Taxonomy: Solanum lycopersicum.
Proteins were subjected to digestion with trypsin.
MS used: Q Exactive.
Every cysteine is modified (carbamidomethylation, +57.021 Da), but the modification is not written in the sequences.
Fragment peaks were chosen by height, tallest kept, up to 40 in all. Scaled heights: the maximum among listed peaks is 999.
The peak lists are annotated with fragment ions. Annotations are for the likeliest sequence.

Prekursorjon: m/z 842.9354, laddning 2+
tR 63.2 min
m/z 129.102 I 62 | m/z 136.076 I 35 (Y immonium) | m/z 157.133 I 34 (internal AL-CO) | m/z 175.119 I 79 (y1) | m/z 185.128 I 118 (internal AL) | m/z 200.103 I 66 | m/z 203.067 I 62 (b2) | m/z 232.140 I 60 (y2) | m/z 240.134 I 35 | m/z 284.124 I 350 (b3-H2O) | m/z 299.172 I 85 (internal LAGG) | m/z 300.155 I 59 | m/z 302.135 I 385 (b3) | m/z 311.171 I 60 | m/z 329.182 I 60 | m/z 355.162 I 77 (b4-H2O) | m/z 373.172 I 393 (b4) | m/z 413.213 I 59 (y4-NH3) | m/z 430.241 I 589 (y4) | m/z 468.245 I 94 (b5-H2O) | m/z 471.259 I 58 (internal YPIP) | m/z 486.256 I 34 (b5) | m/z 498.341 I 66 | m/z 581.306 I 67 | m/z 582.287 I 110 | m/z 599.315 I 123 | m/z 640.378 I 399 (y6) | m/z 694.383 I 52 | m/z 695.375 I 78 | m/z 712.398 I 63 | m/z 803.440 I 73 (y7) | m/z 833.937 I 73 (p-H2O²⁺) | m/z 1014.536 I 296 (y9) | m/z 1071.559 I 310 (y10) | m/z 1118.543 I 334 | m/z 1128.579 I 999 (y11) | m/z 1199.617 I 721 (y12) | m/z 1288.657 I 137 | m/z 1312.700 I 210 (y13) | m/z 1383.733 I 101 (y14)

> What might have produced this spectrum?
{"DSVALAGGPNYPIPTGR": "99%"}